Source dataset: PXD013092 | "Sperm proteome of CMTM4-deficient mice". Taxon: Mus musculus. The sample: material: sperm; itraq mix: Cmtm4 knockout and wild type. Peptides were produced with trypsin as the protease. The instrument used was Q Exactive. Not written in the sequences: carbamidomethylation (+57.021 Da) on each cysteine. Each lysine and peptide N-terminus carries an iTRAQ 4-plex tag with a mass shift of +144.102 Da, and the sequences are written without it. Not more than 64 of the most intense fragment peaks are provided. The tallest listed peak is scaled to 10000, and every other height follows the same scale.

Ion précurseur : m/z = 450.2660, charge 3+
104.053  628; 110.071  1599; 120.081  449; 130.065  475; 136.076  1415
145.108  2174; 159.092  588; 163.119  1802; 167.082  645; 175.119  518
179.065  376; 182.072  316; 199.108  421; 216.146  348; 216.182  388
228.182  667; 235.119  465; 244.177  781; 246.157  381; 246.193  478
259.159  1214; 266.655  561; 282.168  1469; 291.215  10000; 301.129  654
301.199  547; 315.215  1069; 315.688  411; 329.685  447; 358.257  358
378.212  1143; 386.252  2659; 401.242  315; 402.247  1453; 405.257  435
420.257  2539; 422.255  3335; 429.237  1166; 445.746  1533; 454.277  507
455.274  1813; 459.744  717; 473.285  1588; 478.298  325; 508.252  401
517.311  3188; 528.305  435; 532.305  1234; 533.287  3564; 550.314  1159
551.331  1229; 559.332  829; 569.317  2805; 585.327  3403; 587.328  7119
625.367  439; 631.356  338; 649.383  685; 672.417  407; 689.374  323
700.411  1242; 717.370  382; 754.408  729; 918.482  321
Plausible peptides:
1. VAASNIVQMK	99%
Precursor mass error: -1.9 ppm; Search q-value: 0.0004; Organism: Mus musculus; Precursor neutral mass: 1347.776 Da; Residues the ladder does not order: none
Identified fragments: 291.22 [y1] | 422.26 [y2] | 550.31 [y3] | 649.38 [y4] | 244.18 [b1] | 315.22 [b2] | 386.25 [b3] | 473.29 [b4] | 587.33 [b5] | 700.41 [b6] | 532.31 [y3-H2O] | 533.29 [y3-NH3] | 455.27 [b4-H2O] | 569.32 [b5-H2O] | 216.18 [a1] | 358.26 [a3] | 559.33 [a5] | 672.42 [a6] | 104.05 [imm. M] | 145.11 [cleaved tag]